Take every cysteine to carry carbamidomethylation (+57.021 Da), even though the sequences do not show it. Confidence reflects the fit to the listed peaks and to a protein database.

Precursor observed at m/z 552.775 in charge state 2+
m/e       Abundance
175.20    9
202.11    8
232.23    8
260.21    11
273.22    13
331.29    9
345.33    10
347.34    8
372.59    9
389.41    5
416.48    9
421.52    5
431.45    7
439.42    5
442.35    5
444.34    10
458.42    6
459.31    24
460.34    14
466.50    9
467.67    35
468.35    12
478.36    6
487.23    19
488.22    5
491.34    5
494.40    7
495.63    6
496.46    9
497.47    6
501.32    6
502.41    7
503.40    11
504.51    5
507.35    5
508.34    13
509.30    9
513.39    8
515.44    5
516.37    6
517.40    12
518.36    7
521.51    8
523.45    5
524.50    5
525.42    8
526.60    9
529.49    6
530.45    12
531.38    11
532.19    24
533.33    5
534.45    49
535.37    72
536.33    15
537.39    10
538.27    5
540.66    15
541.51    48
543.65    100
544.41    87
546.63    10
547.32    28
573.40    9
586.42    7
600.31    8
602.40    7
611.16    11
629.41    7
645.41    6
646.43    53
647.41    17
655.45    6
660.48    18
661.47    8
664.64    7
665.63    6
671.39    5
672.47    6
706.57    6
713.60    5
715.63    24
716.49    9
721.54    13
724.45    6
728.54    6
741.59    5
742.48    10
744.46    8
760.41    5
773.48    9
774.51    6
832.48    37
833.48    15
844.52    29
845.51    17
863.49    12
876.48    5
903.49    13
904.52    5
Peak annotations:
ion	m/z
y1	175.20
y2	232.23
y3	347.34
y4	460.34
y5	547.32
y6	646.43
y7	832.48
y8	903.49
b2	202.11
b3	273.22
b4	459.31
b6	645.41
y6-NH3	629.41
precursor-H2O²⁺	543.65
y6 isotope	647.41
y7 isotope	833.48
y8 isotope	904.52
First choice: NSAWVSLDGR
How sure: 99%
PTMs: none
Formula: C47H73N15O16
Calculated monoisotopic mass: 1103.5360 Da
Matched intensity: 27%
Cleavages seen: 8 of 9
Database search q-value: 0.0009
Observed mass: 1103.535 Da

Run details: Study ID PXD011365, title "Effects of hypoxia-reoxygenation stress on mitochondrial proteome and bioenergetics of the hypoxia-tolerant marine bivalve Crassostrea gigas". Source species: Magallana gigas. Sample conditions: material: gill mitochondria; extract: phosphoprotein-enriched mitochondrial proteins. Proteins were cut into peptides with trypsin. Low-resolution MS/MS; allow 0.5 m/z on fragment masses.